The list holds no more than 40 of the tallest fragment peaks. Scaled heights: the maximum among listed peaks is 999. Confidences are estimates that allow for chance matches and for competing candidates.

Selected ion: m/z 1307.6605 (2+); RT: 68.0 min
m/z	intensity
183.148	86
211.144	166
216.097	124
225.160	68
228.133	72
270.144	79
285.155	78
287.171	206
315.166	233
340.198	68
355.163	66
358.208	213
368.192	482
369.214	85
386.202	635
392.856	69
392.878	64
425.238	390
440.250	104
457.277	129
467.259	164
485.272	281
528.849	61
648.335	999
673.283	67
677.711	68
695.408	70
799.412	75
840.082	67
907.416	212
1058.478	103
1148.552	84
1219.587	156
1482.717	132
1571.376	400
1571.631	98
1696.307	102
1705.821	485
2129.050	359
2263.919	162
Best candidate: TGGVAVPLVDPNQFALQGSDPQEFK (confidence 90%)
Modifications: none
Precursor mass error: -0.4 ppm
Share of listed intensity explained: 71%
Measured neutral mass: 2613.306 Da
Order not shown by the fragments: T1-G3, P7-L8, V9-D10, P11-F14, L16-Q17, G18-D20, P21-K25
Explained peaks:
183.148  PL-CO internal
211.144  PL internal
216.097  b3
228.133  GVA internal
285.155  GGVA internal
287.171  a4
315.166  b4
355.163  PQE internal
358.208  a5
368.192  b5-H2O
386.202  b5
425.238  PLVD internal
457.277  a6
467.259  b6-H2O
485.272  b6
648.335  y5
695.408  b8
907.416  y8
1148.552  y10
1219.587  y11
1705.821  y15

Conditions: Taxonomy: Schistosoma mansoni. Recorded for this sample: material: esophageal fragment; time: adult, 45 days after mouse infection. The digest was prepared with trypsin.